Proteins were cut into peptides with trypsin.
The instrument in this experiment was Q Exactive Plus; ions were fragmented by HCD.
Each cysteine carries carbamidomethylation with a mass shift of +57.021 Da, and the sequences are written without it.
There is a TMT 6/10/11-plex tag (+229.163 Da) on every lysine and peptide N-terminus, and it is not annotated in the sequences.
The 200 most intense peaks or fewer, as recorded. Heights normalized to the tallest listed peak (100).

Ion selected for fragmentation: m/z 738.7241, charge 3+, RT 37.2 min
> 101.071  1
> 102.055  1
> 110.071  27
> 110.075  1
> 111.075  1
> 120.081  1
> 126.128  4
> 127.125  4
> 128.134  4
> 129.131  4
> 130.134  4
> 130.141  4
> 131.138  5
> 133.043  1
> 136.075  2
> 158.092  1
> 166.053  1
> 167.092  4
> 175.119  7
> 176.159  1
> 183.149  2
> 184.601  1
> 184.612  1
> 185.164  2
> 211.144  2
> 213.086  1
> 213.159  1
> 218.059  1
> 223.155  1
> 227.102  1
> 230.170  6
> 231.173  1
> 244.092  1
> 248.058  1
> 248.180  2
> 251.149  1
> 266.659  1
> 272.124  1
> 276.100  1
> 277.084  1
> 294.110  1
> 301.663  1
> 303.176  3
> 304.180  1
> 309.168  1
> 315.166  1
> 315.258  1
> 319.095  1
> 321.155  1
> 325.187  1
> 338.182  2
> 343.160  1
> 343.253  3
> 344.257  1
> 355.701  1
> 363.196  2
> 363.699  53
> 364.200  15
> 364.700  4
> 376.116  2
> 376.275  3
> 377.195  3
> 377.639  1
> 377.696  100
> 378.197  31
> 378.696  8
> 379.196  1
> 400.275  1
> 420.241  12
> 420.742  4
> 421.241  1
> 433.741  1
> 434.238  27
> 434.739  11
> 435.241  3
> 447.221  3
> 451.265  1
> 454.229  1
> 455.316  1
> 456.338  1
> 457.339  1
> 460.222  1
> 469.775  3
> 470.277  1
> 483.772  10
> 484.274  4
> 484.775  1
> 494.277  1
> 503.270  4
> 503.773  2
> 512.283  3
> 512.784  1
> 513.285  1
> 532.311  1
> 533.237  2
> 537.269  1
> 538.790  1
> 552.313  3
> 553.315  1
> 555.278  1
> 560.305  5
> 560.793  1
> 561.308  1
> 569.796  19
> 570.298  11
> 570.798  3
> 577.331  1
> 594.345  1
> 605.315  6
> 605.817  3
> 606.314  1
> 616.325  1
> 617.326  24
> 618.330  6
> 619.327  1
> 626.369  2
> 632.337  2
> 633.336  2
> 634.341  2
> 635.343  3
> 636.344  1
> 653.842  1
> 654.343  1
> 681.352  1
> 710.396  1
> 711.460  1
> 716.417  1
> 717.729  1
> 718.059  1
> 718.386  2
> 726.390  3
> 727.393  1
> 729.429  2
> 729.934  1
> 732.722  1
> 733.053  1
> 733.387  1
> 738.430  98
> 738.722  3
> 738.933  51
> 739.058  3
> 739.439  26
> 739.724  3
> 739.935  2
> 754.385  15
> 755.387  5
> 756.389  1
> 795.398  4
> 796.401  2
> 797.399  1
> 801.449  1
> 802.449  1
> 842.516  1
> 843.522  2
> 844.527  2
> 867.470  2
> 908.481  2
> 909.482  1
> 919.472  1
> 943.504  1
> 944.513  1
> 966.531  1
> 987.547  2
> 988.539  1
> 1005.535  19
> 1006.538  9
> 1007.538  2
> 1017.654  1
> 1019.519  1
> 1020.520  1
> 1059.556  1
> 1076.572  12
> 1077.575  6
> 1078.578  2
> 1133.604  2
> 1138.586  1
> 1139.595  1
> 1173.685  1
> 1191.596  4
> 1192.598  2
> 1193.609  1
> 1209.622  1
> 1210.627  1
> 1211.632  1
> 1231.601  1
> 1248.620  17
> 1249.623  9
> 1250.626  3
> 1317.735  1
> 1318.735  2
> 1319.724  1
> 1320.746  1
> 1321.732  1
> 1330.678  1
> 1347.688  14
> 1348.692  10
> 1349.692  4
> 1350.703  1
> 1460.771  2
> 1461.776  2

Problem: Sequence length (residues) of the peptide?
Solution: Peptide length = 18 residues.

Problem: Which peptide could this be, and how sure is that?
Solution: GCIGHIVGDAPLNETIYR
Certainty: 0.99
Next best: none close

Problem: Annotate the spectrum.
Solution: 102.055 immonium E, 110.071 immonium H, 111.075 immonium H iso1, 126.128 reporter, 127.125 reporter, 128.134 reporter, 129.131 reporter, 130.134 reporter, 130.141 reporter, 131.138 reporter, 133.043 immonium C(cam), 136.075 immonium Y, 158.092 y1-17, 175.119 y1, 183.149 int(PL-28), 185.164 int(IV-28), 211.144 int(PL), 213.159 int(IV), 223.155 int(HI-28), 230.170 tag ion, 231.173 tag ion iso1, 244.092 int(NE), 251.149 int(HI), 272.124 int(VGD), 321.155 y2-17, 325.187 int(PLN), 338.182 y2, 343.160 int(VGDA), 377.696 b5^2+, 378.197 b5^2+ iso1, 378.696 b5^2+ iso2, 379.196 b5^2+ iso3, 434.238 b6^2+, 434.739 b6^2+ iso1, 435.241 b6^2+ iso2, 447.221 b2, 451.265 y3, 454.229 int(PLNE), 483.772 b7^2+, 484.274 b7^2+ iso1, 484.775 b7^2+ iso2, 503.270 y8^2+, 503.773 y8^2+ iso1, 512.283 b8^2+, 512.784 b8^2+ iso1, 513.285 b8^2+ iso2, 532.311 a3, 538.790 y9^2+, 552.313 y4, 553.315 y4 iso1, 555.278 int(PLNET), 560.305 b3, 560.793 b9-18^2+, 561.308 b3 iso1, 569.796 b9^2+, 570.298 b9^2+ iso1, 570.798 b9^2+ iso2, 605.315 b10^2+, 605.817 b10^2+ iso1, 606.314 b10^2+ iso2, 617.326 b4, 618.330 b4 iso1, 619.327 b4 iso2, 653.842 b11^2+, 654.343 b11^2+ iso1, 681.352 y5, 726.390 a5, 727.393 a5 iso1, 732.722 p-18^3+, 733.053 p-18^3+ iso1, 733.387 p-18^3+ iso2, 738.722 p^3+, 739.058 p^3+ iso1, 754.385 b5, 755.387 b5 iso1, 756.389 b5 iso2, 795.398 y6, 796.401 y6 iso1, 797.399 y6 iso2, 867.470 b6, 908.481 y7, 909.482 y7 iso1, 966.531 b7, 1005.535 y8, 1006.538 y8 iso1, 1007.538 y8 iso2, 1020.520 b17^2+, 1076.572 y9, 1077.575 y9 iso1, 1078.578 y9 iso2, 1138.586 b9, 1139.595 b9 iso1, 1191.596 y10, 1192.598 y10 iso1, 1193.609 y10 iso2, 1209.622 b10, 1210.627 b10 iso1, 1211.632 b10 iso2, 1231.601 y11-17, 1248.620 y11, 1249.623 y11 iso1, 1250.626 y11 iso2, 1347.688 y12, 1348.692 y12 iso1, 1349.692 y12 iso2, 1350.703 y12 iso3, 1460.771 y13, 1461.776 y13 iso1